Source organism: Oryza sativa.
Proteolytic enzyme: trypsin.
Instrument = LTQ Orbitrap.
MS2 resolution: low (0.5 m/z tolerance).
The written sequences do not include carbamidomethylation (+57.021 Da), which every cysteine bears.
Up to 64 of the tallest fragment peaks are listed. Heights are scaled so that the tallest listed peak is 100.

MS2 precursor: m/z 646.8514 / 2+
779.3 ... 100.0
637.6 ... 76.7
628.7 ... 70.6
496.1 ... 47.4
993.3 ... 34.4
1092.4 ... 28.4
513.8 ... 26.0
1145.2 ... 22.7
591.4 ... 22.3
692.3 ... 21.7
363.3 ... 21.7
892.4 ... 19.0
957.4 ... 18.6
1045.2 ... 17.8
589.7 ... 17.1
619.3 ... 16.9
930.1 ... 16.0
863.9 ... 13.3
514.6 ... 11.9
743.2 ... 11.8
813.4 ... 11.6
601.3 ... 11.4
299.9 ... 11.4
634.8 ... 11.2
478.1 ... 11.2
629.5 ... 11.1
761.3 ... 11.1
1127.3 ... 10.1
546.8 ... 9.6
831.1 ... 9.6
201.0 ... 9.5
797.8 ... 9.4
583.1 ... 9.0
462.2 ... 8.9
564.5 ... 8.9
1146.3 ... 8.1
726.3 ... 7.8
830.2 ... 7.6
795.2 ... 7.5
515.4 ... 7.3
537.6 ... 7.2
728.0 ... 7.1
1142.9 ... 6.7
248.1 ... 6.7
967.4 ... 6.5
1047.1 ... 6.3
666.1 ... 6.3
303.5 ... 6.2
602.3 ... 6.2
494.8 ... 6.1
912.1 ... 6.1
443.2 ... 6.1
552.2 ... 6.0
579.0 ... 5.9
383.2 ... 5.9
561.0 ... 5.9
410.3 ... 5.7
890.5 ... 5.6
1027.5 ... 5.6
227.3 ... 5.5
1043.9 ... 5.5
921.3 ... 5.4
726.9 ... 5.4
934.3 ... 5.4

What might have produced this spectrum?
SLVTISTEVDTK
Probability correct: 99%

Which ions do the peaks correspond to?
* 248.1 = y(2)
* 363.3 = y(3)
* 462.2 = y(4)
* 591.4 = y(5)
* 692.3 = y(6)
* 779.3 = y(7)
* 892.4 = y(8)
* 993.3 = y(9)
* 1092.4 = y(10)
* 546.8 = y(10)^2
* 201.0 = b(2)
* 299.9 = b(3)
* 601.3 = b(6)
* 761.3 = y(7)-H2O
* 383.2 = b(4)-H2O
* 496.1 = b(5)-H2O
* 813.4 = b(8)-H2O
* 1027.5 = b(10)-H2O
* 637.6 = p-H2O^2

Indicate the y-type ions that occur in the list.
y2, y3, y4, y5, y6, y7, y8, y9 and y10.

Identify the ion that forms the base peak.
The identity of the m/z 779.3 peak is y(7): the last 7 residues (STEVDTK), charge 1+.